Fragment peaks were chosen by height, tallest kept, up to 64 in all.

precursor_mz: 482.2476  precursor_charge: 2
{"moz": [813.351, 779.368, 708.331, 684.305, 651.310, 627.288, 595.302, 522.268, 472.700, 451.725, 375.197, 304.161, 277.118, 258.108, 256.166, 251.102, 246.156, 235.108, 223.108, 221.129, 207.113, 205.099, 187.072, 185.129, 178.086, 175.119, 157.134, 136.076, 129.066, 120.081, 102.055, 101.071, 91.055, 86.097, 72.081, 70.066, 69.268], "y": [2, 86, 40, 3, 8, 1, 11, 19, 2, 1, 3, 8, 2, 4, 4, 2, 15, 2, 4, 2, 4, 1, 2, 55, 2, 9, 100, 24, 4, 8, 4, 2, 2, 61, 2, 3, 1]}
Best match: ALAGEFEAR
Conf.: 0.99
Elemental formula: C42H66N12O14 | Calculated mass: 962.4821 Da | Precursor error: -1.6 ppm | Backbone bonds with an ion: 7 of 8 | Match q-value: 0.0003 | Precursor neutral mass: 962.481 Da
Ion assignments: 157.13 (a2), 779.37 (y7), 86.10 (imm. L/I), 185.13 (b2), 708.33 (y6), 522.27 (y4), 246.16 (y2), 175.12 (y1), 120.08 (imm. F), 651.31 (y5), 256.17 (b3), 102.06 (imm. E), 258.11 (int. AGE), 129.07 (int. AG), 375.20 (y3), 187.07 (int. GE), 277.12 (int. EF), 101.07 (int. AG-CO)

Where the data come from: The sample analysed here came from Methylocystis hydrogenophila. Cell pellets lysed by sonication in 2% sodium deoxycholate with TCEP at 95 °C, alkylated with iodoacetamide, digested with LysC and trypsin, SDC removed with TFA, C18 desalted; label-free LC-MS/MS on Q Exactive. Sample details: strain: SC2; material: cells. Peptides were produced with trypsin as the protease. Acquisition was done on Q Exactive.